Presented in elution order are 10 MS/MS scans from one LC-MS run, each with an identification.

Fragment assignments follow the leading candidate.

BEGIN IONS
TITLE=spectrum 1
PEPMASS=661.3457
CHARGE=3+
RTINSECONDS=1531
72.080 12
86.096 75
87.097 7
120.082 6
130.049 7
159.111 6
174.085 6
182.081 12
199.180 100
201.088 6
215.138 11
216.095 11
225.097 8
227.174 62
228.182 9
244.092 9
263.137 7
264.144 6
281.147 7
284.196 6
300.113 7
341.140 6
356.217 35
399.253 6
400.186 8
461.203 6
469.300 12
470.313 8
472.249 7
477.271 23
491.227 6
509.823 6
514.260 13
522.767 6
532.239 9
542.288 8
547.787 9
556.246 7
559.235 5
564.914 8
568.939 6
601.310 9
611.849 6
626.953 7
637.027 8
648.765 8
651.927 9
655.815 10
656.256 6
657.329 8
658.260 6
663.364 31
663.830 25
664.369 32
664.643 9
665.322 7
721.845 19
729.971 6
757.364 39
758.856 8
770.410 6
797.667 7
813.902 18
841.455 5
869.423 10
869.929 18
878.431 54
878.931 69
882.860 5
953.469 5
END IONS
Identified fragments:
mz,ion
657.329,y7
770.410,y8
841.455,y9
721.845,y15++
757.364,y16++
813.902,y17++
878.431,y18++
227.174,b2
356.217,b3
469.300,b4
953.469,y10-NH3
655.815,y14-H2O++
869.423,y18-H2O++
199.180,a2
201.088,internal-AE
216.095,internal-NE-CO
225.097,internal-SH
244.092,internal-NE
86.096,imm. L/I
869.929,y18-H2O++ M+1
878.931,y18++ M+1
Best candidate: LIEIANETGAEAISHGATGK (probable)
Formula: C84H140N24O31
Calculated monoisotopic mass: 1981.0116 Da
Share of listed intensity explained: 57%
Observed mass: 1981.015 Da

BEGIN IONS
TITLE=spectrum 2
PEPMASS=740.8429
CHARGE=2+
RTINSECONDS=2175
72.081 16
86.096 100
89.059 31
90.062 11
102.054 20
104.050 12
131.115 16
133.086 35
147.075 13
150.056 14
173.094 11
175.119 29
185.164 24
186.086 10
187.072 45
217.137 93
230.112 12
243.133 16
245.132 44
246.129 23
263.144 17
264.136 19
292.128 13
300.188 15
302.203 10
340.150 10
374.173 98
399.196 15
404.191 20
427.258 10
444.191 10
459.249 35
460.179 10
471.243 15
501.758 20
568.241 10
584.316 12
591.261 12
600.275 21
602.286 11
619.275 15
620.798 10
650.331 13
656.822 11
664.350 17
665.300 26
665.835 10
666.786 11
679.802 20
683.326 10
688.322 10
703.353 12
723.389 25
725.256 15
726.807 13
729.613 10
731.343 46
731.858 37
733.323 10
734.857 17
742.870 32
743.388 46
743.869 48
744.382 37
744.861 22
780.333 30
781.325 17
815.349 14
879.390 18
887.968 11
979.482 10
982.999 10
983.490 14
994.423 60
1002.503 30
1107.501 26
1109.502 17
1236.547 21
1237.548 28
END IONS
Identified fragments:
mz,ion
175.119,y1
404.191,y3
665.300,y5
780.333,y6
879.390,y7
994.423,y8
1107.501,y9
1236.547,y10
245.132,b2
374.173,b3
602.286,b5
217.137,a2
471.243,internal-LEID
72.081,imm. V
86.096,imm. L/I
102.054,imm. E
104.050,imm. M
1237.548,y10 M+1
Best candidate: MLEIDVDNFNDR (probable)
Formula: C62H97N17O23S
Calculated monoisotopic mass: 1479.6664 Da
Share of listed intensity explained: 37%
Observed mass: 1479.671 Da

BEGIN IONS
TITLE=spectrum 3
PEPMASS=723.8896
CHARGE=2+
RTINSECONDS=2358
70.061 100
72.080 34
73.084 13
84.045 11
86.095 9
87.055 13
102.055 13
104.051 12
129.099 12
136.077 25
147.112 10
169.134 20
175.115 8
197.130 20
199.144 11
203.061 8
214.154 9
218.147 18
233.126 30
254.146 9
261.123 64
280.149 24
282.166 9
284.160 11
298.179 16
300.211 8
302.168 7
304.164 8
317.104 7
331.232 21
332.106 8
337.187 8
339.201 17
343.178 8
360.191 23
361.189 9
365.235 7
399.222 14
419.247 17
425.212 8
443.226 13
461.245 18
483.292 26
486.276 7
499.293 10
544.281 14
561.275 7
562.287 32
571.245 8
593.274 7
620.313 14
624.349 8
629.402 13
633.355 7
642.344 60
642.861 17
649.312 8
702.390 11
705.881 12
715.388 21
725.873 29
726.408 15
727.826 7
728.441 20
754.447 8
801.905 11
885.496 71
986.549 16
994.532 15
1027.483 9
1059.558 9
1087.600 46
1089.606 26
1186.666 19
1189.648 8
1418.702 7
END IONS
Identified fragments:
mz,ion
419.247,y3
885.496,y8
986.549,y9
1087.600,y10
1186.666,y11
261.123,b2
360.191,b3
461.245,b4
562.287,b5
633.355,y12-H2O++
443.226,b4-H2O
544.281,b5-H2O
233.126,a2
715.388,precursor-NH3++
298.179,internal-PVT
399.222,internal-PVTT
72.080,imm. V
84.045,imm. Q-NH3
86.095,imm. L/I
104.051,imm. M
136.077,imm. Y
Best candidate: YPVTTPLQAGLMR (probable)
Formula: C65H107N17O18S
Calculated monoisotopic mass: 1445.7701 Da
Share of listed intensity explained: 39%
Observed mass: 1445.765 Da

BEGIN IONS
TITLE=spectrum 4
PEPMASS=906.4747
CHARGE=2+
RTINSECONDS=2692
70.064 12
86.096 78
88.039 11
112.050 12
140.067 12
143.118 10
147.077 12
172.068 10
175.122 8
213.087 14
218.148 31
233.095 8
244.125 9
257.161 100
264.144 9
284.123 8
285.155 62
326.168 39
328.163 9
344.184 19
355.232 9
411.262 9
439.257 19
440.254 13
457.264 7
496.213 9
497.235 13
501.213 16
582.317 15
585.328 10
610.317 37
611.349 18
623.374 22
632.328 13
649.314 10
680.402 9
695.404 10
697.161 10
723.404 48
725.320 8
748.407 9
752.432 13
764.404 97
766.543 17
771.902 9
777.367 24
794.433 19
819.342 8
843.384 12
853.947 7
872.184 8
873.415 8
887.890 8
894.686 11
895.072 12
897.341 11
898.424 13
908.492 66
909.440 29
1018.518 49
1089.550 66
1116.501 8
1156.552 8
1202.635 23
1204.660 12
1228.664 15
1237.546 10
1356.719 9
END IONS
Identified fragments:
mz,ion
218.148,y2
649.314,y7
777.367,y8
1018.518,y10
1089.550,y11
1202.635,y12
764.404,y15++
285.155,b4
497.235,b6
610.317,b7
723.404,b8
794.433,b9
257.161,a4
695.404,a8
213.087,internal-PD
326.168,internal-IPD
439.257,internal-IPDL
623.374,internal-PDLIAI
70.064,imm. P
86.096,imm. L/I
88.039,imm. D
Best candidate: GGGIPDLIAIQQDASGTAK (probable)
Formula: C77H130N22O28
Calculated monoisotopic mass: 1810.9425 Da
Share of listed intensity explained: 58%
Observed mass: 1810.935 Da

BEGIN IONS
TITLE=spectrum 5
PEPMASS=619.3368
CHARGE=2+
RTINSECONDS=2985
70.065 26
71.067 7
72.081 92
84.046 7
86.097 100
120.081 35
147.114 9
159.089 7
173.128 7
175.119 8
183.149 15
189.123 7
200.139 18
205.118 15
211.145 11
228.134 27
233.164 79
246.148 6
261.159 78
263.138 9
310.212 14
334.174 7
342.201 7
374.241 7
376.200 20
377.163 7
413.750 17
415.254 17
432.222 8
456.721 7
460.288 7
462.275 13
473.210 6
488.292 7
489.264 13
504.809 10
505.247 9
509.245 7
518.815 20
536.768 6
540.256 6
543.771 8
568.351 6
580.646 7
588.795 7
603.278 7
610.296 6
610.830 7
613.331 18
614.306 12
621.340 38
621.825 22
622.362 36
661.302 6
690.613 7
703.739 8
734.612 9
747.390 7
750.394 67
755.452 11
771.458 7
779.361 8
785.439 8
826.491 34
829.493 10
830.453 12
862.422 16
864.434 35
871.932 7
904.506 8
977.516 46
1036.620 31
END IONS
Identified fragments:
mz,ion
175.119,y1
540.256,y4
750.394,y6
864.434,y7
977.516,y8
489.264,y8++
261.159,b2
374.241,b3
488.292,b4
233.164,a2
460.288,a4
610.830,precursor-NH3++
70.065,imm. P
86.097,imm. L/I
120.081,imm. F
Best candidate: IFLNPIMAYR (secure)
Formula: C59H92N14O13S
Calculated monoisotopic mass: 1236.6689 Da
Share of listed intensity explained: 40%
Observed mass: 1236.659 Da

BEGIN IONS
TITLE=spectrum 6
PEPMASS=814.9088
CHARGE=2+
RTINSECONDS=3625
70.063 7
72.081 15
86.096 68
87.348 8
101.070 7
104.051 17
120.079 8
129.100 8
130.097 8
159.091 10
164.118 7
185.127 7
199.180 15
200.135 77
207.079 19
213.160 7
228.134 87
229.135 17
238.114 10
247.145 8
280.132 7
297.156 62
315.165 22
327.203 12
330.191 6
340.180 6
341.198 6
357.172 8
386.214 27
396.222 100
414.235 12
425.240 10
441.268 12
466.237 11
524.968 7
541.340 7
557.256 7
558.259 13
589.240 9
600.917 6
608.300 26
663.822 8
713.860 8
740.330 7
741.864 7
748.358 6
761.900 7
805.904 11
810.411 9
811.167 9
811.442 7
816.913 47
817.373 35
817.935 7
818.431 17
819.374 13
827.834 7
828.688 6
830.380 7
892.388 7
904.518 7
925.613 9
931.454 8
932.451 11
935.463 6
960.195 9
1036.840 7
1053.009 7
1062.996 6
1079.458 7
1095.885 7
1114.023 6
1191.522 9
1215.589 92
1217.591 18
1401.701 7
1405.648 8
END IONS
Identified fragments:
mz,ion
386.214,y4
558.259,y6
819.374,y9
932.451,y10
1215.589,y12
608.300,y12++
1401.701,y14
228.134,b2
315.165,b3
414.235,b4
297.156,b3-H2O
396.222,b4-H2O
805.904,precursor-H2O++
70.063,imm. P
72.081,imm. V
86.096,imm. L/I
120.079,imm. F
159.091,imm. W
229.135,b2 M+1
Best candidate: NLSVPWLGGFGDGPGR (probable)
Formula: C74H109N21O21
Calculated monoisotopic mass: 1627.8107 Da
Share of listed intensity explained: 49%
Observed mass: 1627.803 Da

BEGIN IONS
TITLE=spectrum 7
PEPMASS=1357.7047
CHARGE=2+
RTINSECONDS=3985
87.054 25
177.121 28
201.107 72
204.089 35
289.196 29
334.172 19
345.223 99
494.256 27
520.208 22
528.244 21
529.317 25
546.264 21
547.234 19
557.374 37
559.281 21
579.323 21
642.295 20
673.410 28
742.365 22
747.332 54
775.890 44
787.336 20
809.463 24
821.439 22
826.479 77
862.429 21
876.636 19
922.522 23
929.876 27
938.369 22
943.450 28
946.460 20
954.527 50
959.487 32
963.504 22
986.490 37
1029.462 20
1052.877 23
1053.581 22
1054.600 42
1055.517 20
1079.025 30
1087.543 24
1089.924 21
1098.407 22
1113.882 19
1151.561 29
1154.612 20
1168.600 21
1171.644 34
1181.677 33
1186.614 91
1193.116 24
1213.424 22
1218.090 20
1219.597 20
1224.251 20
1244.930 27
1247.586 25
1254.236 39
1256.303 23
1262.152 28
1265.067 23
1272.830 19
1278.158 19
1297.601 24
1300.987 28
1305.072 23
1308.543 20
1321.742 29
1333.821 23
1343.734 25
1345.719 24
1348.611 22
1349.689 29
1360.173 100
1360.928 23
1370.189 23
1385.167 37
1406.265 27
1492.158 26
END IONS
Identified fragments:
mz,ion
345.223,y3
557.374,y5
826.479,y8
954.527,y9
1181.677,y11
821.439,y15++
747.332,b7
959.487,b9
1186.614,b11
809.463,y8-NH3
528.244,b5-NH3
642.295,b6-H2O
1055.517,b10-H2O
1168.600,b11-H2O
87.054,imm. N
Best candidate: SIMVNDSLVNIPSYQVQPGDVIGIR (probable)
Formula: C119H196N32O38S
Calculated monoisotopic mass: 2713.4109 Da
Share of listed intensity explained: 26%
Observed mass: 2713.395 Da

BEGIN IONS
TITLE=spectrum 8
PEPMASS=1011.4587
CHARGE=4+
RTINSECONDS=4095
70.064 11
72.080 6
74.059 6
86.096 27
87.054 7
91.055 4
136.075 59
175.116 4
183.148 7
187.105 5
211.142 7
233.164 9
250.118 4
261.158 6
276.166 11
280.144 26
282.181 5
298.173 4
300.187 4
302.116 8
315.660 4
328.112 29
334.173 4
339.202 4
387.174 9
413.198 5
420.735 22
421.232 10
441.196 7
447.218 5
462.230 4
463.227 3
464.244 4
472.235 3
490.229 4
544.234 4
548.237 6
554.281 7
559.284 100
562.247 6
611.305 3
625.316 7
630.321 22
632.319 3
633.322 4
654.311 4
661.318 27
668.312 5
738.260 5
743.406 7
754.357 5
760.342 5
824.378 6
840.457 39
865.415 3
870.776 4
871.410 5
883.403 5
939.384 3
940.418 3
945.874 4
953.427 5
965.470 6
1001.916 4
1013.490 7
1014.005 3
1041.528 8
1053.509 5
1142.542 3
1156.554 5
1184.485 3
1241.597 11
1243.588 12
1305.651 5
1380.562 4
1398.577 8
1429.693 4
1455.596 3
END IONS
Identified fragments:
mz,ion
175.116,y1
276.166,y2
462.230,y4
559.284,y5
280.144,y5++
630.321,y6
315.660,y6++
743.406,y7
840.457,y8
420.735,y8++
464.244,y9++
1041.528,y10
1156.554,y11
1243.588,y12
1429.693,y14
1241.597,y24++
261.158,b2
447.218,b4
562.247,b5
661.318,b6
824.378,b7
953.427,b8
1398.577,b12
544.234,b5-H2O
1380.562,b12-H2O
233.164,a2
633.322,a6
183.148,internal-PL-CO
187.105,internal-SV
211.142,internal-PL
282.181,internal-PLA
298.173,internal-SPL
328.112,internal-PDD
339.202,internal-LAPG
441.196,internal-PDDL
554.281,internal-PDDLL
625.316,internal-PDDLLA
70.064,imm. P
72.080,imm. V
74.059,imm. T
86.096,imm. L/I
87.054,imm. N
136.075,imm. Y
Best candidate: FLDADVYEDDTNYPDDLLAEEGLSVSDNSPLAPGETR (secure)
Formula: C174H260N42O69
Calculated monoisotopic mass: 4041.8127 Da
Share of listed intensity explained: 78%
Observed mass: 4041.806 Da

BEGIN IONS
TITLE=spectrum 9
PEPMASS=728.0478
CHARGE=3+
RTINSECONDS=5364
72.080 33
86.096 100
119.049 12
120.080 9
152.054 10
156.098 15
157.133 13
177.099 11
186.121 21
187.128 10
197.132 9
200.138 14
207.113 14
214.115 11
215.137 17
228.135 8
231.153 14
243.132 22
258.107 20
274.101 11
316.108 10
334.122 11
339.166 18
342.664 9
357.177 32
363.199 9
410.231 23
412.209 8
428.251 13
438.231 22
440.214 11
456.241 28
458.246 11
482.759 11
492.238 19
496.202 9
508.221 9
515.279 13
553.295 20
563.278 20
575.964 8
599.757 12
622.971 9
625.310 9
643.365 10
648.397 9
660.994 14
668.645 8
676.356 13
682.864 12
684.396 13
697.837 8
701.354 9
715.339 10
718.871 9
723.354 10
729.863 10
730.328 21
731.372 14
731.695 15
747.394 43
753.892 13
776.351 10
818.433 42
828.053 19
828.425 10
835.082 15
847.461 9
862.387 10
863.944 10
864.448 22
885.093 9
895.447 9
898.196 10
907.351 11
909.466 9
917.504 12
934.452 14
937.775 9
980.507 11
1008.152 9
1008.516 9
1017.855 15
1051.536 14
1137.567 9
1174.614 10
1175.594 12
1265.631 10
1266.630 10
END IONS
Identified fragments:
mz,ion
363.199,y3
492.238,y4
563.278,y5
676.356,y6
747.394,y7
818.433,y8
917.504,y9
1174.614,y11
863.944,y16++
243.132,b2
357.177,b3
456.241,b4
553.295,b5
895.447,b8
1008.516,b9
1137.567,b10
1265.631,b11
339.166,b3-H2O
438.231,b4-H2O
215.137,a2
428.251,a4
440.214,internal-PDNL
72.080,imm. V
86.096,imm. L/I
1266.630,b11 M+1
Best candidate: ELNVPDNLIEQVAAIAESTR (secure)
Formula: C93H156N26O34
Calculated monoisotopic mass: 2181.1277 Da
Share of listed intensity explained: 42%
Observed mass: 2181.122 Da

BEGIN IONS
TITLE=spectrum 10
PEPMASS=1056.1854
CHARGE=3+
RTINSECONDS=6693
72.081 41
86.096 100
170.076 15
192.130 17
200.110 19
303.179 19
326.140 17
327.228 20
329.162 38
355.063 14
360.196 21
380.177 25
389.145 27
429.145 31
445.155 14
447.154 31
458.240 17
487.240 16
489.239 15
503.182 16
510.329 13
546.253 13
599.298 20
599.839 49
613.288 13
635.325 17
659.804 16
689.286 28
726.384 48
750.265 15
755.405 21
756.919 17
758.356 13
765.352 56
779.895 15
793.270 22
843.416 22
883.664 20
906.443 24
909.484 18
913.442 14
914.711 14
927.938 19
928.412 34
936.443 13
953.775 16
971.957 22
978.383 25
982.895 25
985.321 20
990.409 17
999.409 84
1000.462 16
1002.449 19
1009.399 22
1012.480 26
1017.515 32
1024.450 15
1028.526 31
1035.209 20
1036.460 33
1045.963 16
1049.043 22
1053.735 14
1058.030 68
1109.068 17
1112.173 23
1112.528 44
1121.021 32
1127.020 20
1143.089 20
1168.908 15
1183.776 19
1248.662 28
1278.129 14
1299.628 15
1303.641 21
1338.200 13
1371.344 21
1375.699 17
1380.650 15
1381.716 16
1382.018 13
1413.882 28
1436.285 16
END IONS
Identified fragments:
mz,ion
303.179,y2
360.196,y3
489.239,y4
765.352,y6
928.412,y7
1112.528,y9
613.288,b7
726.384,b8
1381.716,b15
1012.480,y18-NH3++
447.154,internal-MADE
72.081,imm. V
86.096,imm. L/I
Best candidate: GAGGEIQLTDAIAALMADEQVLAYEFEGQR (probable)
Formula: C137H216N36O48S
Calculated monoisotopic mass: 3165.5288 Da
Share of listed intensity explained: 23%
Observed mass: 3165.534 Da

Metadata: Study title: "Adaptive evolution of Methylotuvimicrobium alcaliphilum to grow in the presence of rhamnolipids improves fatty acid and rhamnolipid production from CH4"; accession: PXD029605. Sample from Methylotuvimicrobium alcaliphilum 20Z. Batch cultures in 10 ml Pi medium (3% NaCl) under methane:air at 30°C; cells harvested at 24 and 48 h, stored at −80°C; whole-proteome digestion and LC-MS/MS per published protocol; label-free NSAF quantification. Conditions of this sample: material: cells; medium: Pi medium with methane. Cleavage enzyme: trypsin. Acquisition was done on 6550 iFunnel Q-TOF LC/MS.